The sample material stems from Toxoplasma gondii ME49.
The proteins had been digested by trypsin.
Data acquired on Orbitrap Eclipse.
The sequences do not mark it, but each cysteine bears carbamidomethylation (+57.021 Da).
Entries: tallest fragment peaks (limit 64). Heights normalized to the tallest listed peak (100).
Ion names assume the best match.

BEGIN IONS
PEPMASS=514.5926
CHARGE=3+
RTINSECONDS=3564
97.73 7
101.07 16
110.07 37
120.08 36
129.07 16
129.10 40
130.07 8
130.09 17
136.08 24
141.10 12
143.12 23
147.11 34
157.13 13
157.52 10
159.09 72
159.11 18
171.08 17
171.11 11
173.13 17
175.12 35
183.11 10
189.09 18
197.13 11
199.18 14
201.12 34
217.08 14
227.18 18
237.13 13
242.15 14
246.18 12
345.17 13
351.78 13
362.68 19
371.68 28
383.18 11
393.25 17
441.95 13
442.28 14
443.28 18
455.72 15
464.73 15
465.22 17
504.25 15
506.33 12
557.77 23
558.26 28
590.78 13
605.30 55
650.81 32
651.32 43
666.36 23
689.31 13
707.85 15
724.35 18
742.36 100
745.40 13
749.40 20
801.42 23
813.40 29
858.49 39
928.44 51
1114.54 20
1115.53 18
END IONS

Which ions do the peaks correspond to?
{"175.12": "y1 +R", "504.25": "y4 +QSN", "605.30": "y5 +T", "742.36": "y6 +H", "371.68": "y6++", "928.44": "y7 +W", "464.73": "y7++", "557.77": "y8++ +W", "650.81": "y10++ +SV", "129.07": "b2 +GA", "242.15": "b3 +L", "724.35": "y6-H2O", "362.68": "y6-H2O++", "455.72": "y7-H2O++", "101.07": "a2", "110.07": "imm. H", "159.09": "imm. W", "465.22": "y7++ M+1", "558.26": "y8++ M+1", "651.32": "y10++ M+1"}

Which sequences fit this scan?
GALSVWWHTQSNR (high)

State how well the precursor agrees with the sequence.
The deviation from the calculated m/z of 514.5918 is +1.6 ppm.

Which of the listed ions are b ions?
b2 and b3.

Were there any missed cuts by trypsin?
The peptide contains none.

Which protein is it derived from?
Bacterial alpha-2-macroglobulin MG10 domain-containing protein (TGME49_215910, A0A125YHY7), residues 1591 to 1603.